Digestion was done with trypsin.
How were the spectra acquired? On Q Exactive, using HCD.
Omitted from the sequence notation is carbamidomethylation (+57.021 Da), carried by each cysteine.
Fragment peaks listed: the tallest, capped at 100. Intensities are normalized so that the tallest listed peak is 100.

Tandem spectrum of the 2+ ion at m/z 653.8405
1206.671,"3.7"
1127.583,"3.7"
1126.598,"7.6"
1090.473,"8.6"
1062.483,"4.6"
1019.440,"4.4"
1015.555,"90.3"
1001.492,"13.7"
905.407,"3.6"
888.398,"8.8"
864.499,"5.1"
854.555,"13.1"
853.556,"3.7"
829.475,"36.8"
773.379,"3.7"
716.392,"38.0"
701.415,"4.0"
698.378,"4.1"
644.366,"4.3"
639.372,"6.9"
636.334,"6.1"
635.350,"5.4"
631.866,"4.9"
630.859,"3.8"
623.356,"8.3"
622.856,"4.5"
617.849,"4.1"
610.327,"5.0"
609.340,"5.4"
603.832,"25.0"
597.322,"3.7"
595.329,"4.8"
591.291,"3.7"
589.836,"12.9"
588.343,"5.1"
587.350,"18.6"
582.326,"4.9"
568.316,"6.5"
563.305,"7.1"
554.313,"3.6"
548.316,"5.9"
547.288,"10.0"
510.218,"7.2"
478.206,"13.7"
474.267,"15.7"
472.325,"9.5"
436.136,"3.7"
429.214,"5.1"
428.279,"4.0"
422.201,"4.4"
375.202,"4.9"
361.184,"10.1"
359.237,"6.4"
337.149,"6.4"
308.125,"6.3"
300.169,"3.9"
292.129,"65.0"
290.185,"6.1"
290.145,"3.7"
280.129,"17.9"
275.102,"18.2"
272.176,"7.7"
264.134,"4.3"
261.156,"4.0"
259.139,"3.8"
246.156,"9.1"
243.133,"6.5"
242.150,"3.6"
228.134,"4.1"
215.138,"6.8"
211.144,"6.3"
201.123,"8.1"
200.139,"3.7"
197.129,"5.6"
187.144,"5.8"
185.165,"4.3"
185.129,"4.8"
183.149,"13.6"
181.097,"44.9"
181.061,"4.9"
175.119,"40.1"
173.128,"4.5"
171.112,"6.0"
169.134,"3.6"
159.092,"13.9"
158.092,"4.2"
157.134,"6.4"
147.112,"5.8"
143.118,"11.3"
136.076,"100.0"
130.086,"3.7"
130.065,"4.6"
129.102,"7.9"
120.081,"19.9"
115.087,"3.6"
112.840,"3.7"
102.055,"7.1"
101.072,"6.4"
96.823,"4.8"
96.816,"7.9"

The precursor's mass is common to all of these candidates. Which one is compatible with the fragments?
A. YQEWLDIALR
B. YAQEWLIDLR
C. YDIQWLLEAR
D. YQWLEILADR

Answer D: YQWLEILADR.

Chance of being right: 0.99
Identified fragments:
- imm(Y), 136.076
- y8, 1015.555
- b2, 292.129
- y1, 175.119
- y6, 716.392
- y7, 829.475
- y5, 587.350
- b2-NH3, 275.102
- y4, 474.267
- imm(W), 159.092
- b3, 478.206
- y3, 361.184
- WL-CO internal, 272.176
- imm(E), 102.055
- y9-H2O++, 563.305
- LE-CO internal, 215.138
- LE internal, 243.133
- imm(Q), 101.072
- LA-CO internal, 157.134
- WLE internal, 429.214
- LA internal, 185.129
- a2, 264.134
- y1-NH3, 158.092
- y6-H2O, 698.378
- WL internal, 300.169
- y2, 290.145
- b4, 591.291